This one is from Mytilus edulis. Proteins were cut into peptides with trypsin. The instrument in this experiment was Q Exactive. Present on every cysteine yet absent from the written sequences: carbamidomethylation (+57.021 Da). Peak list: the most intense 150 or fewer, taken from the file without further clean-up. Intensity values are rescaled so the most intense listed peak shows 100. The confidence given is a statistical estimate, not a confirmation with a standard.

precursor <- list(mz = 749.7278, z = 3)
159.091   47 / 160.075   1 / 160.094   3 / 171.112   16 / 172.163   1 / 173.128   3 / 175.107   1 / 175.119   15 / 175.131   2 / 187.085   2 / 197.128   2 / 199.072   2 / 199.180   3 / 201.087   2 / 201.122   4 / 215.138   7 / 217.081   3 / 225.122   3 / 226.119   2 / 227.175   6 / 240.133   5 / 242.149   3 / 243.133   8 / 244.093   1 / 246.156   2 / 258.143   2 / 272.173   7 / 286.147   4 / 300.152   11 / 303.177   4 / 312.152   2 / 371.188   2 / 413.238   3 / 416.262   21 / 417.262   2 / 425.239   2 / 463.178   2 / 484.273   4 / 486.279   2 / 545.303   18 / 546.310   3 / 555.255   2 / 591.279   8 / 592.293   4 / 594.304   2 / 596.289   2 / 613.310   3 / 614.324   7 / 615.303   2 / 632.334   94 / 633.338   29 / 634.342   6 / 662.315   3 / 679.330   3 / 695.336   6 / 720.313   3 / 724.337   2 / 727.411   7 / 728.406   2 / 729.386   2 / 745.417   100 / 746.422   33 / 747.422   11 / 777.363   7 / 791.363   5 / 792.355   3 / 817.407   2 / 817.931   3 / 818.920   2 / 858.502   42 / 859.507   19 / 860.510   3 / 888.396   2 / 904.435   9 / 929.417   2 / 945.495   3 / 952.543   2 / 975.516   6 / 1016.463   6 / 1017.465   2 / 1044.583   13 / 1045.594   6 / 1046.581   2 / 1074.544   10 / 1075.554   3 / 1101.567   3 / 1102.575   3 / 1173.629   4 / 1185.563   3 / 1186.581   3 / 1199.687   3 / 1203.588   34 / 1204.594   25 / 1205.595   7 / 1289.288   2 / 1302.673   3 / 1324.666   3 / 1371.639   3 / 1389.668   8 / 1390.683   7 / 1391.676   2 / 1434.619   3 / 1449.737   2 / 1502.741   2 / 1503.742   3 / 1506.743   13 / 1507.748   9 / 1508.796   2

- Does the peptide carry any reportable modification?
  No modifications to list.

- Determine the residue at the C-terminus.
  R (arginine).

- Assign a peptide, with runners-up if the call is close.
  GLELAEKGFEEWLLSELQR [99%]

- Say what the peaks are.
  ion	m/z
imm(W)	159.091
imm(W) M+1	160.094
b2	171.112
internal-LS-CO	173.128
y1	175.119
internal-SE-H2O	199.072
internal-LL-CO	199.180
internal-AE	201.087
internal-LS	201.122
internal-LE-CO	215.138
internal-SE	217.081
internal-LE-H2O	225.122
internal-LL	227.175
internal-EK-H2O	240.133
internal-LQ	242.149
internal-LE	243.133
internal-EK	258.143
y2-NH3	286.147
b3	300.152
y2	303.177
b4	413.238
y3	416.262
y3 M+1	417.262
internal-GFEE	463.178
b5	484.273
y4	545.303
y4 M+1	546.310
b6	613.310
y5-H2O	614.324
y5-NH3	615.303
y5	632.334
y5 M+1	633.338
y5 M+2	634.342
b12++	695.336
y6-H2O	727.411
y6	745.417
y6 M+1	746.422
y6 M+2	747.422
y13++	817.931
y7	858.502
y7 M+1	859.507
y7 M+2	860.510
b9	945.495
y8	1044.583
y8 M+1	1045.594
b10	1074.544
b10 M+1	1075.554
y9	1173.629
b11-H2O	1185.563
b11	1203.588
b11 M+1	1204.594
b11 M+2	1205.595
y10	1302.673
b12-H2O	1371.639
b12	1389.668
b12 M+1	1390.683
b12 M+2	1391.676
y11	1449.737
b13	1502.741
b13 M+1	1503.742
y12	1506.743
y12 M+1	1507.748

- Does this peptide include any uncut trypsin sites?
  Yes: after K7 (1 in all).